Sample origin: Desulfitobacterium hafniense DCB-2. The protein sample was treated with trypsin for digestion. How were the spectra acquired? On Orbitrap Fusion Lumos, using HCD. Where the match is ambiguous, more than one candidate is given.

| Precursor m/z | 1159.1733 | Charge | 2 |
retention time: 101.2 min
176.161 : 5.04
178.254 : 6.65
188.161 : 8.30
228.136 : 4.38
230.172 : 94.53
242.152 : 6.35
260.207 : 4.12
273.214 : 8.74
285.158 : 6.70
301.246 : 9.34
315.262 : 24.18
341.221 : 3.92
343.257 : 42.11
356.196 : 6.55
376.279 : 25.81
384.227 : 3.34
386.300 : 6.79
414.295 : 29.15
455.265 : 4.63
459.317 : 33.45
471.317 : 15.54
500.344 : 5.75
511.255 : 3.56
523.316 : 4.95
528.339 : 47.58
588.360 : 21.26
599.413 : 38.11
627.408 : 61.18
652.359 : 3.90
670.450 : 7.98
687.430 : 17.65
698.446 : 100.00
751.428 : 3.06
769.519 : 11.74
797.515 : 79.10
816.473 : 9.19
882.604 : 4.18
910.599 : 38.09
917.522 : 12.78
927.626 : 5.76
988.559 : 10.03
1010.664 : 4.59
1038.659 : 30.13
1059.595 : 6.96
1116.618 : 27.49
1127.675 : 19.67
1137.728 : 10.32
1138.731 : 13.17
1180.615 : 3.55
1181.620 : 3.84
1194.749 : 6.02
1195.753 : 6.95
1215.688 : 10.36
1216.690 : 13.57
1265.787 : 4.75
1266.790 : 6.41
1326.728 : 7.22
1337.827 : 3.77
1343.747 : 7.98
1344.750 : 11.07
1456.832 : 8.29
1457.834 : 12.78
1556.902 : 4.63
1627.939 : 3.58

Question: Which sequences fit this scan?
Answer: (tmt)-LAGGVAVIQVGAATEVEM(ox)K(tmt) (0.99)

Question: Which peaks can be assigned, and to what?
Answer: 698.446 (b6); 230.172 (tag ion); 797.515 (b7); 627.408 (b5); 528.339 (b4); 343.257 (b1); 599.413 (a5); 910.599 (b8); 459.317 (y2-CH4SO); 1038.659 (b9); 414.295 (b2); 1116.618 (y9-CH4SO); 376.279 (y1); 315.262 (a1); 588.360 (y3-CH4SO); 687.430 (y4-CH4SO); 471.317 (b3); 1216.690 (y10-CH4SO M+1); 1138.731 (b10 M+1); 917.522 (y6-CH4SO); 1457.834 (y12-CH4SO M+1); 769.519 (a7); 1344.750 (y11-CH4SO M+1); 1215.688 (y10-CH4SO); 1137.728 (b10); 988.559 (y7-CH4SO); 816.473 (y5-CH4SO); 1456.832 (y12-CH4SO); 670.450 (a6); 1343.747 (y11-CH4SO); 1059.595 (y8-CH4SO); 1195.753 (b11 M+1); 386.300 (a2); 285.158 (internal QVG); 356.196 (internal QVGA); 1266.790 (b12 M+1); 242.152 (internal IQ); 1194.749 (b11); 500.344 (a4); 523.316 (y2); 1265.787 (b12); 1010.664 (a9); 228.136 (internal QV); 882.604 (a8); 341.221 (internal VIQ); 652.359 (y3); 1181.620 (y9 M+1); 1180.615 (y9); 751.428 (y4)